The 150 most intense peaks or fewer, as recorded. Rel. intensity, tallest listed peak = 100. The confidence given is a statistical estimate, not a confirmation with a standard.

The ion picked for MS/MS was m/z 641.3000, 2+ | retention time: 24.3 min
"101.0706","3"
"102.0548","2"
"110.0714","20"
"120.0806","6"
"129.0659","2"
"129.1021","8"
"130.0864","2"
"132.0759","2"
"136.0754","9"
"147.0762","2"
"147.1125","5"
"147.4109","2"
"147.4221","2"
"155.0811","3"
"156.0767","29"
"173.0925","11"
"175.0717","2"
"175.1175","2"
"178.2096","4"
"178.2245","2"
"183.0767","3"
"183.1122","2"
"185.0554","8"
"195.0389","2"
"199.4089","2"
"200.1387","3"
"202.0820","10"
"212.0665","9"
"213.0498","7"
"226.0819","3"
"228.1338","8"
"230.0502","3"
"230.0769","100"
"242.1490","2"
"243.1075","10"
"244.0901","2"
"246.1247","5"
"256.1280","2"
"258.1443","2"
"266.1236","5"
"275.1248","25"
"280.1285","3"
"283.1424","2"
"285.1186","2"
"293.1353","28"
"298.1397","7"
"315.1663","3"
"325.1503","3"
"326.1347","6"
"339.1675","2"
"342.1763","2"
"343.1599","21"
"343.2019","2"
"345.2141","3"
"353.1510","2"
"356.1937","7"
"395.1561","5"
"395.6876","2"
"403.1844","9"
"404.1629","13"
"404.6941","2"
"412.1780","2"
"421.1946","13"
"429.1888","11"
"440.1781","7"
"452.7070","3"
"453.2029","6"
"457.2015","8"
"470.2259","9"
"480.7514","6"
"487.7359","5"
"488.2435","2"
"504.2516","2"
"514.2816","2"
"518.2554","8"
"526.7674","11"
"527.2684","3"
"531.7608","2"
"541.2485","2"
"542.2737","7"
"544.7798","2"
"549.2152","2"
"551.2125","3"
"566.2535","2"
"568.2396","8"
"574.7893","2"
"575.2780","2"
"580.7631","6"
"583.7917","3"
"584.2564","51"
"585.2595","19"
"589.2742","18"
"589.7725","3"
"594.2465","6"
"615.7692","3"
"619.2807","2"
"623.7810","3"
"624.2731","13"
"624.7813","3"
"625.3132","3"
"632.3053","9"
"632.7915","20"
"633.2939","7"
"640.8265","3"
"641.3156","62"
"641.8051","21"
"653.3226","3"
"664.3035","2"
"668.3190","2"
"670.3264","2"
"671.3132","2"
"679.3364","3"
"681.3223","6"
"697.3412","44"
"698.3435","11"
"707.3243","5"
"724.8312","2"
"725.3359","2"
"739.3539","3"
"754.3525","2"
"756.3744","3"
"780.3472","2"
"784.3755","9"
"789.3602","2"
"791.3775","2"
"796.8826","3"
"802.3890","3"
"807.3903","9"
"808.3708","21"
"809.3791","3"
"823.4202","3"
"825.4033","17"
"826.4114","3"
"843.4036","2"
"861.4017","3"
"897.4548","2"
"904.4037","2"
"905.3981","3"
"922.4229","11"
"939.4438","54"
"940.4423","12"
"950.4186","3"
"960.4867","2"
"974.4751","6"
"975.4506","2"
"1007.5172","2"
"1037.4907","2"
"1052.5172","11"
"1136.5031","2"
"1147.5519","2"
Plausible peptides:
- DNLNQLYQHH: 0.99
Modified residues: none; Calculated monoisotopic mass: 1280.5898 Da; Cleavages seen: 9 of 9; Termini: one end was not made by the enzyme; Stretches of unproven order: none
Ions assigned:
ion	m/z
imm(Q)	101.0706
imm(H)	110.0714
imm(Y)	136.0754
y1	156.0767
NL-CO internal	200.1387
a2	202.0820
b2-H2O	212.0665
b2-NH3	213.0498
NL internal	228.1338
b2	230.0769
QL internal	242.1490
NQ internal	243.1075
QH internal	266.1236
y2-H2O	275.1248
y2	293.1353
a3	315.1663
b3-H2O	325.1503
b3-NH3	326.1347
NLN internal	342.1763
b3	343.1599
LNQ internal	356.1937
y3-H2O	403.1844
y3-NH3	404.1629
y6-NH3++	404.6941
y3	421.1946
YQH internal	429.1888
b4-NH3	440.1781
b4	457.2015
y7++	470.2259
y8-NH3++	518.2554
y8++	526.7674
y8++ isotope	527.2684
LYQH internal	542.2737
y4-H2O	566.2535
b5-NH3	568.2396
y9-NH3++	575.2780
y9++	583.7917
y4	584.2564
y4 isotope	585.2595
precursor-NH3++	632.7915
precursor-NH3++ isotope	633.2939
b6-NH3	681.3223
y5	697.3412
y5 isotope	698.3435
y6-NH3	808.3708
y6-NH3 isotope	809.3791
y6	825.4033
y6 isotope	826.4114
b7-H2O	843.4036
b7	861.4017
y7-NH3	922.4229
y7	939.4438
y7 isotope	940.4423
y8	1052.5172

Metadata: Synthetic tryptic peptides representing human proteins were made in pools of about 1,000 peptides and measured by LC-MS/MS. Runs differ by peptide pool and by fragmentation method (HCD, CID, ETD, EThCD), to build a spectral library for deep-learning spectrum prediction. Sample details: run type: standard; material: synthetic tryptic peptide pool. Tandem mass spectra were obtained on Orbitrap Fusion ETD by means of HCD fragmentation. No biological sample was used; the peptides were synthesised.